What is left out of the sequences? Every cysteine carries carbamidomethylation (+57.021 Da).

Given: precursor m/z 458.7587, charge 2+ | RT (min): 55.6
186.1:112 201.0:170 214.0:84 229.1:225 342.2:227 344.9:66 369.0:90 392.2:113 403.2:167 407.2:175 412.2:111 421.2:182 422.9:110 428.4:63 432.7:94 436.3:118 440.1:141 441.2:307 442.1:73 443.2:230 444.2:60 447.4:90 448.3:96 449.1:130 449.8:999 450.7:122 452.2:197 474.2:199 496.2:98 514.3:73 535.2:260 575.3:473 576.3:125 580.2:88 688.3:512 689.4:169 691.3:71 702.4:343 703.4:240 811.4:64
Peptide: DLLTAIDR (98%)
Elemental formula: C39H69N11O14
Calculated mass: 915.5025 Da
Share of listed intensity explained: 52%
Bond coverage: 4 of 7
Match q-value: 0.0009
Precursor neutral mass: 915.503 Da
Residues whose order the peaks leave open: D1-L2, I6-R8
Interpreted peaks: 201.0 -> a2; 229.1 -> b2; 342.2 -> b3; 344.9 -> y6 2+; 403.2 -> y3; 443.2 -> b4; 444.2 -> b4 isotope; 449.8 -> prec-H2O 2+; 474.2 -> y4; 496.2 -> b5-H2O; 514.3 -> b5; 575.3 -> y5; 576.3 -> y5 isotope; 688.3 -> y6; 689.4 -> y6 isotope

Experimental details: Enzyme: trypsin. Frag. method: CID. Fragments were measured at unit resolution, so match them within 0.5 m/z.